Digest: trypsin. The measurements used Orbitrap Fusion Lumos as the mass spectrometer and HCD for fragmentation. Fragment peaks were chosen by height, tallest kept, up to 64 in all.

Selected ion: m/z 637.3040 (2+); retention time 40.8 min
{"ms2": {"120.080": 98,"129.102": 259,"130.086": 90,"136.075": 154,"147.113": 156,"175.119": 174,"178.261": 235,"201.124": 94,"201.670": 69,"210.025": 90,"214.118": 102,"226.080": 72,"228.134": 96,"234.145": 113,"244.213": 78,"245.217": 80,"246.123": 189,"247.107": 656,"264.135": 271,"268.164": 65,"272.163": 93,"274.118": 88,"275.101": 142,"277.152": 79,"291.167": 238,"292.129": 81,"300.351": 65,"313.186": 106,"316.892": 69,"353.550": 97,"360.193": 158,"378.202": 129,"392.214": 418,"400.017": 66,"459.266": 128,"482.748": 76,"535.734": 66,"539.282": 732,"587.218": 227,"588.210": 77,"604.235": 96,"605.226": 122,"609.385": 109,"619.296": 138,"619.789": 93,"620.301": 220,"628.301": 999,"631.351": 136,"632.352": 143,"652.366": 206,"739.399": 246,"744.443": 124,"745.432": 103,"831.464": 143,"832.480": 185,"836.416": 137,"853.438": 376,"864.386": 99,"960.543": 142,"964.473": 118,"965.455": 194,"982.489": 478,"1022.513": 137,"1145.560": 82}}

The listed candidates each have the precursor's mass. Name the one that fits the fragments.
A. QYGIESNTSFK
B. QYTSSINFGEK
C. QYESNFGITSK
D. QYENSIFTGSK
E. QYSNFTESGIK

D
Matched b and y fragment ions: 4 for A, 4 for B, 7 for C, 11 for D and 4 for E.

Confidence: 99%
Fragment matches: 147.11 -> y1; 234.15 -> y2; 291.17 -> y3; 392.21 -> y4; 539.28 -> y5; 652.37 -> y6; 739.40 -> y7; 853.44 -> y8; 982.49 -> y9; 1145.56 -> y10; 292.13 -> b2; 129.10 -> y1-H2O; 130.09 -> y1-NH3; 836.42 -> y8-NH3; 964.47 -> y9-H2O; 274.12 -> b2-H2O; 275.10 -> b2-NH3; 604.24 -> b5-H2O; 605.23 -> b5-NH3; 864.39 -> b7-H2O; 264.14 -> a2; 628.30 -> p-H2O++; 201.12 -> int(SI); 120.08 -> Imm-F; 136.08 -> Imm-Y
Likely interfering peptide: VGGVQSLGGTGALR/2 at m/z 636.36, with 175.12 -> y1; 214.12 -> b3; 313.19 -> b4; 631.35 -> y7; 831.46 -> y9